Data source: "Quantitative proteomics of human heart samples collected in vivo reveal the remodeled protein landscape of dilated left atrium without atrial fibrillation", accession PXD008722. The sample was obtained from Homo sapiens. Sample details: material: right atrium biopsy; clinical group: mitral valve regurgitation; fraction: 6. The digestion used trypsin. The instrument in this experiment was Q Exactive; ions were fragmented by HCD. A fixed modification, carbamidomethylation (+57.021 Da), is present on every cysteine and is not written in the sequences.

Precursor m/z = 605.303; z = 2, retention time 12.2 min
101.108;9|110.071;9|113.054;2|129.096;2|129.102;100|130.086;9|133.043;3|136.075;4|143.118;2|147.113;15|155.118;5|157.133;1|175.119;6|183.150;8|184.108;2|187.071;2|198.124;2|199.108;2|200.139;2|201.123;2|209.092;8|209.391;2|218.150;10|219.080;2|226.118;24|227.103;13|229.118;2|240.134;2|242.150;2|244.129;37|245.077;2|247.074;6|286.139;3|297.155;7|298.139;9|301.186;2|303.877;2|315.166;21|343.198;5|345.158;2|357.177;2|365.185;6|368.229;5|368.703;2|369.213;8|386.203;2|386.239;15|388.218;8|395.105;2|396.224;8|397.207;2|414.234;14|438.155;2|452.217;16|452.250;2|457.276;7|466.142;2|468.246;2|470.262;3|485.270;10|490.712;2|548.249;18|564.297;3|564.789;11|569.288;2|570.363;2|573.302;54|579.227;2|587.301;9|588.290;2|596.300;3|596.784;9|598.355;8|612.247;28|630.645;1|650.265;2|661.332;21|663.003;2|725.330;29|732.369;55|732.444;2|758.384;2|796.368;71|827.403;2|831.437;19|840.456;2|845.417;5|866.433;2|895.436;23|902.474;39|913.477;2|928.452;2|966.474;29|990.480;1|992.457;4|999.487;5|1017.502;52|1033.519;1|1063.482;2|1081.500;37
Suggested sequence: KDAVALCSM[+15.9949]AK
Est. probability: 99%
Share of listed intensity explained: 86%
Bond coverage: 10 of 10
Protein: Isobutyryl-CoA dehydrogenase, mitochondrial (ACAD8, Q9UKU7)
Protein positions: 345-355
Observed mass: 1208.591 Da
Peak labels:
- y1-H2O, 129.102
- y7, 796.368
- y7-CH4SO, 732.369
- parent-CH4SO^2, 573.302
- y10-CH4SO, 1017.502
- y9-CH4SO, 902.474
- b2, 244.129
- y10, 1081.500
- y6, 725.330
- y9, 966.474
- y5, 612.247
- b2-H2O, 226.118
- y8, 895.436
- y6-CH4SO, 661.332
- b3, 315.166
- y8-CH4SO, 831.437
- y5-CH4SO, 548.249
- y4, 452.217
- a4, 386.239
- y1, 147.113
- b4, 414.234
- b2-NH3, 227.103
- y2, 218.150
- b5, 485.270
- b3-NH3, 298.139
- parent-NH3^2, 596.784
- y1-NH3, 130.086
- a1, 101.108
- y4-CH4SO, 388.218
- b6, 598.355
- b4-H2O, 396.224
- b3-H2O, 297.155
- a5, 457.276
- y3, 365.185
- b10-CH4SO, 999.487
- b8, 845.417
- b9, 992.457
- C(cam) immonium, 133.043
- internal-DAV, 286.139
- parent-H2O^2, 596.300
- b8-H2O, 827.403
- b10, 1063.482
- internal-ALC, 345.158
- b7, 758.384
- y3-CH4SO, 301.186
- b9-CH4SO, 928.452
- a6, 570.363
- y2-H2O, 200.139
- b4-NH3, 397.207
- b5-NH3, 468.246
- internal-DAVA, 357.177
- internal-CSM[+15.9949]A, 466.142
- y2-NH3, 201.123
- internal-CSM[+15.9949], 395.105
- internal-DA, 187.071
- internal-M[+15.9949]A, 219.080
- internal-AVA, 242.150